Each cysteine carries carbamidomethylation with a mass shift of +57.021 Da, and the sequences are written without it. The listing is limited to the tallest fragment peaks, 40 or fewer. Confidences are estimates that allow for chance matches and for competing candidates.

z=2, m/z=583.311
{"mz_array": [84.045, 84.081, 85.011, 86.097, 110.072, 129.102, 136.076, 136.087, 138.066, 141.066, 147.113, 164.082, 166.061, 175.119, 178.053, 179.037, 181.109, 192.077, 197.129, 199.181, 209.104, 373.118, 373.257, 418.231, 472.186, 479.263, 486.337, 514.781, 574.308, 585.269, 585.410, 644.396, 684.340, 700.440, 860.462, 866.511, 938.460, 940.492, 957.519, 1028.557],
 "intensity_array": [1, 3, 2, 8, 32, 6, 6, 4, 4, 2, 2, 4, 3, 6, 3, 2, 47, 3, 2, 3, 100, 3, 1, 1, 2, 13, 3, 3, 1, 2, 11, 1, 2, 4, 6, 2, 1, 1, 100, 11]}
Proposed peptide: HAPCDVLVVR
Match confidence: high
Mods: only the fixed ones | Chemical formula: C50H84N16O14S | Matched intensity: 87% | Bonds covered: 8 of 9 | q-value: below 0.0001 | Protein match: Putative universal stress protein SAV1710 (SAV1710, Q99TF3) | Observed mass: 1164.607 Da
Fragment ions: 957.519 y8 | 209.104 b2 | 181.109 a2 | 110.072 immonium H | 479.263 y8²⁺ | 585.410 y5 | 1028.557 y9 | 86.097 immonium L/I | 175.119 y1 | 860.462 y7 | 700.440 y6 | 373.118 int PCD | 514.781 y9²⁺ | 486.337 y4 | 472.186 int PCDV | 684.340 int PCDVLV | 585.269 int PCDVL | 373.257 y3 | 574.308 p-H2O²⁺ | 940.492 y8-NH3

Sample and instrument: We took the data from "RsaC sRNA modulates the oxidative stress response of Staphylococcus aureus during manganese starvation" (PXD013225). The origin of the sample is Staphylococcus aureus. Sample details: material: cytoplasmic proteins; method: label-free nanoLC-MS/MS. The protease here was trypsin.